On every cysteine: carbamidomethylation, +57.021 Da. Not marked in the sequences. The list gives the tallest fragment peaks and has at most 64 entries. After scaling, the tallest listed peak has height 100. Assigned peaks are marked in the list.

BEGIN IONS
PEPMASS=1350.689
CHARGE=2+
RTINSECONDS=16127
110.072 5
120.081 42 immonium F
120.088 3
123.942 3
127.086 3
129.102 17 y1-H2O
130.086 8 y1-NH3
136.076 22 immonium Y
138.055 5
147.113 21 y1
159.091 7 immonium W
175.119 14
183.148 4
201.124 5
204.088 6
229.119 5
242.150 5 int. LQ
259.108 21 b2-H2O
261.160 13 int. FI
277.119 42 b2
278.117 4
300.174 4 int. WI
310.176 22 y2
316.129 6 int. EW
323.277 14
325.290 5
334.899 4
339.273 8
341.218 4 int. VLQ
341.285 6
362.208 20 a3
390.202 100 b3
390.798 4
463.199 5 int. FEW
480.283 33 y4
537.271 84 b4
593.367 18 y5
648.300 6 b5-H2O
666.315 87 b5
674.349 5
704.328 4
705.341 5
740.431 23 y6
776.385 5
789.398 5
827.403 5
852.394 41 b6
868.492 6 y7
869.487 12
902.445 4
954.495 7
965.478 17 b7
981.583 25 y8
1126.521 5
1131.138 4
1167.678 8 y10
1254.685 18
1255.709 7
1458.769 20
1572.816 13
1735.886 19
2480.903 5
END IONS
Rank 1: (ac)-SFIFEWIYNGFSSVLQFLGLYK (0.99)
Calculated monoisotopic mass: 2699.3676 Da
Explained intensity: 75%
Backbone bonds with an ion: 14 of 21
Protein match: Small COPII coat GTPase SAR1A (SAR1A, Q9NR31)
Protein positions: 2-23
Protein's organism: Homo sapiens
Measured neutral mass: 2699.363 Da
Order taken from the database: S1-F2, Y8-S12, S13-V14, G19-L20

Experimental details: Derived from Homo sapiens. The proteins had been digested by trypsin. The fragmentation method was HCD.